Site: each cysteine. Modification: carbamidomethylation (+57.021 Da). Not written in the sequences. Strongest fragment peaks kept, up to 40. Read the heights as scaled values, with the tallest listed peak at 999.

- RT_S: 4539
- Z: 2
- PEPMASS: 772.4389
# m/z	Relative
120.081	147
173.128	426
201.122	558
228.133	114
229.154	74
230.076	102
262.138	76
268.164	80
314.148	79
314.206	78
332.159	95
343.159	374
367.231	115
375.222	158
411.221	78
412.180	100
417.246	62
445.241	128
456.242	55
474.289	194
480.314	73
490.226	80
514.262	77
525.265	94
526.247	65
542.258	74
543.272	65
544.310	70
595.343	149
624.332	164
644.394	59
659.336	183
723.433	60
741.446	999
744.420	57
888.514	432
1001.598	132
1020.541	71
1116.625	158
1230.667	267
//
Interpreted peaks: y2 +DK 262.138; y3 +L 375.222; y4 +V 474.289; y6 +GI 644.394; y7 +P 741.446; y8 +F 888.514; y9 +L 1001.598; y10 +D 1116.625; y11 +N 1230.667; b2 +SL 201.122; b3 +I 314.206; b5 +ND 543.272; y7-H2O 723.433; b4-NH3 411.221; b5-H2O 525.265; b5-NH3 526.247; a2 173.128; internal IN 228.133; internal ND 230.076; internal PGI 268.164; internal IND 343.159; internal PGIV 367.231; internal LIND 456.242; internal PGIVL 480.314; internal NDLF 490.226; internal PGIVLD 595.343; immonium F 120.081
Possible identities:
1. SLINDLFPGIVLDK (99%)
Modified residues: none | Formula: C72H118N16O21 | Monoisotopic mass: 1542.8657 Da | Precursor neutral mass: 1542.863 Da

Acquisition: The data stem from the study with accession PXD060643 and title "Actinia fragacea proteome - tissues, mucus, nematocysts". The material is from Actinia fragacea. Sample conditions: extract: SDT buffer protein extract, trypsin digest. Proteins were cut into peptides with trypsin. Acquisition: HCD on Q Exactive HF.